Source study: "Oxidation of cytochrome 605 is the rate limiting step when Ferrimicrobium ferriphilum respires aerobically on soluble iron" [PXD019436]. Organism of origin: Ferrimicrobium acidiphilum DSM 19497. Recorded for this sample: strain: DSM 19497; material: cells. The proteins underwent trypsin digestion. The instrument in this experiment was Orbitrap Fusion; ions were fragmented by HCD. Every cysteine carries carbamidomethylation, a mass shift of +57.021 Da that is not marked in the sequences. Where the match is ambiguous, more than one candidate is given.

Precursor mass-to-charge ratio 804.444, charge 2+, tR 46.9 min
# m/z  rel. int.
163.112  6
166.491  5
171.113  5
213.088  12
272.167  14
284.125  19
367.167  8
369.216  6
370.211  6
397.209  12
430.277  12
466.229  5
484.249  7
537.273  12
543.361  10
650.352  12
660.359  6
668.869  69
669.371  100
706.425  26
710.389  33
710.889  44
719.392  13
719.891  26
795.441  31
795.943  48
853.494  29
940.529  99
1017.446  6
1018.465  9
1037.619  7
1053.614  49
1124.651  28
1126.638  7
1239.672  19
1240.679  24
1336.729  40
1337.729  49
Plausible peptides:
1. LGTPDALSFYIAALR	0.99
Mods: none | Monoisotopic mass: 1606.8719 Da | Explained intensity: 90% | Bond coverage: 10 of 14 | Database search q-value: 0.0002 | From protein: NUDIX domain protein (FEAC_12720, A0A0D8FXE7) | Protein positions: 67-81 | Precursor neutral mass: 1606.873 Da
Explained peaks: y4 (430.277) | y5 (543.361) | y6 (706.425) | y7 (853.494) | y8 (940.529) | y9 (1053.614) | y10 (1124.651) | y11 (1239.672) | y12 (1336.729) | y12++ (668.869) | y13++ (719.392) | b2 (171.113) | b4 (369.216) | b5 (484.249) | y12-NH3++ (660.359) | y13-H2O++ (710.389) | b5-H2O (466.229) | b6-H2O (537.273) | b7-H2O (650.352) | parent-H2O++ (795.441) | parent-NH3++ (795.943) | internal PD (213.088) | internal PDA (284.125) | internal PDAL (397.209) | y12++ M+1 (669.371) | y13-H2O++ M+1 (710.889) | y11 M+1 (1240.679) | y12 M+1 (1337.729)